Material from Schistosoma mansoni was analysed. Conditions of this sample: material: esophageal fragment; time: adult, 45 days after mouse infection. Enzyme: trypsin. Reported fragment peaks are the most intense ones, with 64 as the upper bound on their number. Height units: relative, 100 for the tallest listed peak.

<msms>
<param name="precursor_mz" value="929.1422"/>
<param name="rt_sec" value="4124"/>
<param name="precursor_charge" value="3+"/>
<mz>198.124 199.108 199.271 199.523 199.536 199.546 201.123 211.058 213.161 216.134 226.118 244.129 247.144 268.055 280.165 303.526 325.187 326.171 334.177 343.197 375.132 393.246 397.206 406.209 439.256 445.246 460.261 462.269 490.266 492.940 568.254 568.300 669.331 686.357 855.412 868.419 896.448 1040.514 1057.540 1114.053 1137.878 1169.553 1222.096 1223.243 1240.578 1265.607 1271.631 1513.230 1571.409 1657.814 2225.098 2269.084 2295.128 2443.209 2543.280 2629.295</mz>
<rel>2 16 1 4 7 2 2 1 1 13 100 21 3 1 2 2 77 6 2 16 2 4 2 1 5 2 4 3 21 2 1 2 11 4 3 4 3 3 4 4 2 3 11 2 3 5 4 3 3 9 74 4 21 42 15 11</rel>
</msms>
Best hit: (cam)-VSVFAPVELESEALAETAAQPERER
Assignment confidence: 0.40
Neutral mass: 2784.405 Da
Marked peaks: 216.134 [a2], 226.118 [b2-H2O], 244.129 [b2], 247.144 [internal VF], 325.187 [b3-H2O], 326.171 [internal PVE], 334.177 [internal SVF], 343.197 [b3], 397.206 [internal APVE], 439.256 [internal PVEL], 460.261 [y3], 462.269 [a4], 490.266 [b4], 568.300 [internal PVELE], 669.331 [y5-NH3], 686.357 [y5], 868.419 [y7-NH3], 1040.514 [y9-NH3], 1057.540 [y9], 1169.553 [y10-NH3], 1222.096 [y22^2], 1271.631 [y23^2], 1657.814 [y15], 2225.098 [y20], 2443.209 [y22], 2629.295 [y24]